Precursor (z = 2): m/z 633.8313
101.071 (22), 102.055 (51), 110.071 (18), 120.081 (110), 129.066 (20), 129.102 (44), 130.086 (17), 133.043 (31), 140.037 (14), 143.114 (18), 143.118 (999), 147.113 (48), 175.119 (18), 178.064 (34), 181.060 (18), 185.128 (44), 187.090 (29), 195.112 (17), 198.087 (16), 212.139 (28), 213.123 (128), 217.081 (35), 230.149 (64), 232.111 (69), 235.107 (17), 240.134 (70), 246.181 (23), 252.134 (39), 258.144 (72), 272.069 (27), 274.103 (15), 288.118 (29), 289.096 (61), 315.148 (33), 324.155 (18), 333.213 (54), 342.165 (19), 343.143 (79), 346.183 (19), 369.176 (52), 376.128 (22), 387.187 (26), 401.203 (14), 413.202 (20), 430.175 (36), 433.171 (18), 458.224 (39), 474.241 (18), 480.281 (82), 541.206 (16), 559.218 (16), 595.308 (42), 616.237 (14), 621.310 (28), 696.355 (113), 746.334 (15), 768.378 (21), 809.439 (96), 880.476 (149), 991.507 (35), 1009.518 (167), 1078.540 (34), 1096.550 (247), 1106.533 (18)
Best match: [+57.0215]-LSEALTDFSVK
Certainty: favoured
Explained peaks:
immonium E 102.055
immonium F 120.081
y1-H2O+ 129.102
y1-NH3+ 130.086
a1+ 143.118
y1+ 147.113
int AL 185.128
int SE 217.081
a2+ 230.149
int FS 235.107
b2-H2O+ 240.134
y2+ 246.181
b2+ 258.144
int SEA 288.118
y3+ 333.213
b3-H2O+ 369.176
b3+ 387.187
int SEAL 401.203
b4+ 458.224
y4+ 480.281
y5+ 595.308
y6+ 696.355
y7+ 809.439
y8+ 880.476
y9-H2O+ 991.507
y9+ 1009.518
y10-H2O+ 1078.540
y10+ 1096.550

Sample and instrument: Sample organism: Mus musculus. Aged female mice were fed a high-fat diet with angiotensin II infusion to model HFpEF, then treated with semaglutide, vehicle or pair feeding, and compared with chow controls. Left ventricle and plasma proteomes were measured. The digestion used trypsin. Ions fragmented via HCD.